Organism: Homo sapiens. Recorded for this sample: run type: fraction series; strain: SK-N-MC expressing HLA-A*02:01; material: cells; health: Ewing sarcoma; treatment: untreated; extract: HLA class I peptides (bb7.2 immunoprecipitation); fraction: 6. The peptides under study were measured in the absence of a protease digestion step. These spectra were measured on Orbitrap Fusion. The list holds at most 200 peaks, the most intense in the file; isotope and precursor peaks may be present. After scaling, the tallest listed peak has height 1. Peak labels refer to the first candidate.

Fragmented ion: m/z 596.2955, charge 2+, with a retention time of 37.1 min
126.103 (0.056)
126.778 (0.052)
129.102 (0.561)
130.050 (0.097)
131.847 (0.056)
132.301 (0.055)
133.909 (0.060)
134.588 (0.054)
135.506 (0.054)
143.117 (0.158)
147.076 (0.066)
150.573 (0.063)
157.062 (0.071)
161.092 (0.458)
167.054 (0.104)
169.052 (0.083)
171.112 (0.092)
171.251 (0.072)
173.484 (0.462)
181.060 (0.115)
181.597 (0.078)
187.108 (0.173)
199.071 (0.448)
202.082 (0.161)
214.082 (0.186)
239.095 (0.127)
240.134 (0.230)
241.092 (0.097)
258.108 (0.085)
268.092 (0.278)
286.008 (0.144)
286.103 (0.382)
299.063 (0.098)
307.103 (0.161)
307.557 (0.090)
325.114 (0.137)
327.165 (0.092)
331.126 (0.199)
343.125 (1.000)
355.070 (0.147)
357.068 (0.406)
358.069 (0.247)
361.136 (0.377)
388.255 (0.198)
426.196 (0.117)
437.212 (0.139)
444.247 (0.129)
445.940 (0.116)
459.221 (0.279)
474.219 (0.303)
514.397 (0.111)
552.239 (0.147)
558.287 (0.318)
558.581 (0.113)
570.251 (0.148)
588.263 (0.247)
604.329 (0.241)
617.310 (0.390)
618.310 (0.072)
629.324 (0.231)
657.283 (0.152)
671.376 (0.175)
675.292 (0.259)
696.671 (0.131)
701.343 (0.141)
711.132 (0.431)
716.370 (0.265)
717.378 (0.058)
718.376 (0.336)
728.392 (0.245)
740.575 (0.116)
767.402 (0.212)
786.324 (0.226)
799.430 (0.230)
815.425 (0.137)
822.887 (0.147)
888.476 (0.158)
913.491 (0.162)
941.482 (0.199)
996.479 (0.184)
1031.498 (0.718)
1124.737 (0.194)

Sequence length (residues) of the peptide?
12 amino acid residues.

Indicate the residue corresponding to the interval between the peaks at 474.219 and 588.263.
gap=114.044; residue=asparagine (N); residue mass=114.043

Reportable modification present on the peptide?
Yes, specifically acetylation on the N-terminus.

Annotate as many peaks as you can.
343.125 (b4-H2O), 1031.498 (b10), 161.092 (y2), 199.071 (b2-H2O), 286.103 (b3-H2O), 361.136 (b4), 718.376 (y7), 474.219 (b5), 459.221 (int. NSEK), 675.292 (b7), 588.263 (b6), 604.329 (y6), 786.324 (b8-H2O), 331.126 (int. NSE), 388.255 (y4), 888.476 (y9), 657.283 (b7-H2O), 570.251 (b6-H2O), 701.343 (y7-NH3), 444.247 (int. SEKV), 130.050 (b1)

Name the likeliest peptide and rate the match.
(ac)-SSSGLNSEKVAA (confidence 0.99)

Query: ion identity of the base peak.
The peak at m/z 343.125 is the ion b4-H2O, which here means the first 4 residues (SSSG), charge 1+ after loss of water.

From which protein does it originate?
Bleomycin hydrolase (BLMH, Q13867), residues 2 to 13.

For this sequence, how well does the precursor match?
Computed m/z 596.2962, giving -1.2 ppm error.

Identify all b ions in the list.
b1, b4, b5, b6, b7 and b10.